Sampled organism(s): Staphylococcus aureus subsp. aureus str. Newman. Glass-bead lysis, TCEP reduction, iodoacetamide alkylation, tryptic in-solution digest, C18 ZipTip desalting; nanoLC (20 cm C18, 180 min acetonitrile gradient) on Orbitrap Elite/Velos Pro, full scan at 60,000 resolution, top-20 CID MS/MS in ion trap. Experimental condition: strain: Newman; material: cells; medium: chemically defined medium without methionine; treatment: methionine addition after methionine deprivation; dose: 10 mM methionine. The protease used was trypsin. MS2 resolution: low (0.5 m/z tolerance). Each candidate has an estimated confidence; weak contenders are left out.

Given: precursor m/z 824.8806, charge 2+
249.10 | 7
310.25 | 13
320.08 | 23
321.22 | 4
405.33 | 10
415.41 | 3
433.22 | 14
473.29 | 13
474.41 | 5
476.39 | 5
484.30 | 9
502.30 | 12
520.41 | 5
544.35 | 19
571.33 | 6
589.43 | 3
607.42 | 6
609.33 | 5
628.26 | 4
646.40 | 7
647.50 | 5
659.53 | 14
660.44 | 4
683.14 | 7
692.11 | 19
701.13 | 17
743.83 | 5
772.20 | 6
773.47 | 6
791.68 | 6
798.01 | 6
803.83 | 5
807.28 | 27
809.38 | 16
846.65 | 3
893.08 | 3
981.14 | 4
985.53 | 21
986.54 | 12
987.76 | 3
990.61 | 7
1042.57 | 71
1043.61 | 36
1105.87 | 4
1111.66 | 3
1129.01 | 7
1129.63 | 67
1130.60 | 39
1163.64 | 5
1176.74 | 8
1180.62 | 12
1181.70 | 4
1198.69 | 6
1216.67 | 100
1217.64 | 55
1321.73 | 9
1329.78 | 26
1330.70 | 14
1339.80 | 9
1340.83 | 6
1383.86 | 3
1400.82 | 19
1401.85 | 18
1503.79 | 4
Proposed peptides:
  TFALSSGYYDAYYK [99%]
Modified residues: none; Precursor mass error: +0.6 ppm; Matched intensity: 83%; Cleavages seen: 10 of 13; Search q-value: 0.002; Protein match: Glutamyl-tRNA(Gln) amidotransferase subunit A (gatA, A6QIC8); Location: 363-376; Taxon: Staphylococcus aureus; Neutral mass: 1647.747 Da; Order not shown by the fragments: T1-F2, Y13-K14
Annotation:
- 249.10: b2
- 310.25: y2
- 320.08: b3
- 405.33: a4
- 415.41: b4-H2O
- 433.22: b4
- 473.29: y3
- 474.41: y3 isotope
- 484.30: y7-H2O++
- 502.30: b5-H2O
- 520.41: b5
- 544.35: y4
- 589.43: b6-H2O
- 607.42: b6
- 646.40: b7-H2O
- 659.53: y5
- 660.44: y5 isotope
- 692.11: y12-H2O++
- 701.13: y12++
- 809.38: b8-H2O
- 985.53: y7
- 986.54: y7 isotope
- 990.61: b9
- 1042.57: y8
- 1043.61: y8 isotope
- 1111.66: y9-H2O
- 1129.63: y9
- 1130.60: y9 isotope
- 1176.74: b11
- 1198.69: y10-H2O
- 1216.67: y10
- 1217.64: y10 isotope
- 1321.73: b12-H2O
- 1329.78: y11
- 1330.70: y11 isotope
- 1339.80: b12
- 1340.83: b12 isotope
- 1400.82: y12
- 1401.85: y12 isotope